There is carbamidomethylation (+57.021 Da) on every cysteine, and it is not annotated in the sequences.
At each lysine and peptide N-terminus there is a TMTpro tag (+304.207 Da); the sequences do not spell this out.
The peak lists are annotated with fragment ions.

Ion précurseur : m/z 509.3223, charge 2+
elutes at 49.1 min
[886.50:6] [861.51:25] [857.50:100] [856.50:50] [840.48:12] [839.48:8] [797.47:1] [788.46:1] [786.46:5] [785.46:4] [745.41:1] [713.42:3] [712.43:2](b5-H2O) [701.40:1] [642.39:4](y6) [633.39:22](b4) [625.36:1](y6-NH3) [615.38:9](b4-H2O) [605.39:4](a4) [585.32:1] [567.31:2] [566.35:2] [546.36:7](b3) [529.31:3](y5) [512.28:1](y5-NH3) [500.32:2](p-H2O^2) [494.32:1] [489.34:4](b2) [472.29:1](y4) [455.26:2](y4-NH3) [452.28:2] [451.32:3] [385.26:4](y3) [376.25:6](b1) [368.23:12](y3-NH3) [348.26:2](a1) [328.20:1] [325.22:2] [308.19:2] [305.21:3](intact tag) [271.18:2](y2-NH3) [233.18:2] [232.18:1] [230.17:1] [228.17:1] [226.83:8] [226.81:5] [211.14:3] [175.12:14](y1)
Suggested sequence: ALGSPIR
Certainty: leaning
Alternative assignments: ALGSPLR - doubtful
Observed mass: 1016.630 Da

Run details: The proteins were cleaved with trypsin. These spectra were measured on Orbitrap Fusion Lumos.